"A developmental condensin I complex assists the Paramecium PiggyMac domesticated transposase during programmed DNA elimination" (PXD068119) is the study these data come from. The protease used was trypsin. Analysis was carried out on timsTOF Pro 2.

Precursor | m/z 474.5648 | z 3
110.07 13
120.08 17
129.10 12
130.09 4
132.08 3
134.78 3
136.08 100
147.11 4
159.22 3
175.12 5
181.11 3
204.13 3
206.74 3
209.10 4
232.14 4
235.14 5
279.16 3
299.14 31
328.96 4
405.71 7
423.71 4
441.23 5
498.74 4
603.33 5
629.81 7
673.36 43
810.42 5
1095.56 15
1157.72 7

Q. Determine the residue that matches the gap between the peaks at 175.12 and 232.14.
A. The observed gap, 57.02, agrees with the residue mass of glycine (G), 57.02.

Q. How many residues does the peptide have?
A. 12 amino acid residues.

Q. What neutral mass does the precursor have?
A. Applying (m/z − 1.00728) × 3 yields 1420.673 Da.

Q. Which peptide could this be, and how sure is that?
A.
* YYVDAHAQELGR [0.99]

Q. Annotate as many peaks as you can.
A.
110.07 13 imm H
120.08 17 ?
129.10 12 ?
130.09 4 ?
132.08 3 ?
134.78 3 ?
136.08 100 imm Y
147.11 4 ?
159.22 3 ?
175.12 5 y1
181.11 3 int AH-CO
204.13 3 ?
206.74 3 ?
209.10 4 int AH
232.14 4 y2
235.14 5 ?
279.16 3 ?
299.14 31 a2
328.96 4 ?
405.71 7 y7++
423.71 4 ?
441.23 5 y8++
498.74 4 y9++
603.33 5 ?
629.81 7 y11++
673.36 43 y6
810.42 5 y7
1095.56 15 y10
1157.72 7 ?

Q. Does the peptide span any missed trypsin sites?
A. There are none.

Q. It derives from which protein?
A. Proteasome subunit beta (GSPATT00037149001, A0CC48), residues 78 to 89; number of other genes with the same peptide: 1.